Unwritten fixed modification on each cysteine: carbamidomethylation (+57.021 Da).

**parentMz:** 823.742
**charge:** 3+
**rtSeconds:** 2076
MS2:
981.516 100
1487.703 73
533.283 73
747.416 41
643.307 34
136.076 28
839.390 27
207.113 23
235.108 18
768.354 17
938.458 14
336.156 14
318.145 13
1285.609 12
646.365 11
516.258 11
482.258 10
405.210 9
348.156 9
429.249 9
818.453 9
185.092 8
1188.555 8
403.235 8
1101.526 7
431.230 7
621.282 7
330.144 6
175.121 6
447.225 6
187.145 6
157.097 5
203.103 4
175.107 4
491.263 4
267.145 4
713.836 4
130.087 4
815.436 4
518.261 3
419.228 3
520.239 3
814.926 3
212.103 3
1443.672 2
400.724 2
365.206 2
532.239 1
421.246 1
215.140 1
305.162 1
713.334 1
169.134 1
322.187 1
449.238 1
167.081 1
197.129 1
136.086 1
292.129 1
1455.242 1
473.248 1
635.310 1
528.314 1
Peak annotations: 136.076 = imm. Y, 157.097 = PS-CO internal, 167.081 = PS-H2O internal, 175.107 = TT-CO internal, 175.121 = y1, 185.092 = PS internal, 203.103 = TT internal, 330.144 = PSY-H2O internal, 348.156 = PSY internal, 405.210 = y3, 419.228 = VAFT internal, 447.225 = PSYV internal, 473.248 = NRTT internal, 518.261 = PSYVA internal, 520.239 = y4, 621.282 = y5, 643.307 = y11²⁺, 768.354 = y6, 839.390 = y7, 938.458 = y8, 1101.526 = y9, 1188.555 = y10, 1285.609 = y11, 1487.703 = y13
Leading candidate: ILANDQGNRTTPSYVAFTDTER
Match probability: 50%
Next best: IIANDQGNRTTPSYVAFTDTER, probability 50%
These differ only by I and L, which have the same mass.
Neutral mass: 2468.204 Da

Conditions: The origin of the sample is Homo sapiens. Fragmentation: HCD.